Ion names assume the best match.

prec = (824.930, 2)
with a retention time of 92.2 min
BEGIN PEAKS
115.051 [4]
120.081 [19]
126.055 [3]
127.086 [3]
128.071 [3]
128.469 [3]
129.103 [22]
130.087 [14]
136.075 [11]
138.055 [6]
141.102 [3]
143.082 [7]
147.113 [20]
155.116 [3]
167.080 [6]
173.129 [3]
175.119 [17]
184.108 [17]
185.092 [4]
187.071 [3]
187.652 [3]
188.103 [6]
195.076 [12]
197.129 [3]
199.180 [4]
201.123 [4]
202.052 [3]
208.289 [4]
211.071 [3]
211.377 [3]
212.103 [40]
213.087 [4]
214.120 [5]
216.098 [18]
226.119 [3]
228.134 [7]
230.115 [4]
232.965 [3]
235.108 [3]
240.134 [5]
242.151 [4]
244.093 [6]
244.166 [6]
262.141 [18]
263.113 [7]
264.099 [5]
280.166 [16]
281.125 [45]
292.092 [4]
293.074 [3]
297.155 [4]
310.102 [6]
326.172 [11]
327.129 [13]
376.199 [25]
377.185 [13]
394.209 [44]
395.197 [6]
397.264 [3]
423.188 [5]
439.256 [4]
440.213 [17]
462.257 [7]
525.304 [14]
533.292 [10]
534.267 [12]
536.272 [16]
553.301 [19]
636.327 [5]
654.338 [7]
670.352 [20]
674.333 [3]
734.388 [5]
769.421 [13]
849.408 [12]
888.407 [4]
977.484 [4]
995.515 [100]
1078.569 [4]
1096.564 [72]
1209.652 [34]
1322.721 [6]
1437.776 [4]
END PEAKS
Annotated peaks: 147.113 y1 +K, 262.141 y2 +D, 462.257 y4 +SL, 533.292 y5 +A, 670.352 y6 +H, 769.421 y7 +V, 995.515 y9 +PE, 1096.564 y10 +T, 1209.652 y11 +L, 1322.721 y12 +L, 212.103 b2 +NP, 327.129 b3 +S(fo), 440.213 b4 +L, 553.301 b5 +L, 654.338 b6 +T, 129.103 y1-H2O, 130.087 y1-NH3, 195.076 b2-NH3, 310.102 b3-NH3, 423.188 b4-NH3, 536.272 b5-NH3, 184.108 a2, 525.304 a5, 173.129 SL-CO internal, 185.092 PS(fo)-CO internal, 201.123 SL internal, 213.087 PS(fo) internal, 326.172 PS(fo)L internal, 439.256 PS(fo)LL internal, 534.267 PEVHA internal
Ranking: {"NPS(fo)LLTPEVHASLDK": "highly likely"}
Molecular formula: C72H117N19O25
Theoretical neutral mass: 1647.8468 Da
Intensity explained: 58%
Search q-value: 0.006
Observed mass: 1647.845 Da
Residues the ladder does not order: N1-P2, P7-E8, S12-L13

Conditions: Species: Taeniopygia guttata. Recorded for this sample: run type: fraction series; extract: RIPA buffer protein extract, SDS-PAGE in-gel tryptic digest. The digesting enzyme was trypsin. These are HCD spectra acquired on Q Exactive.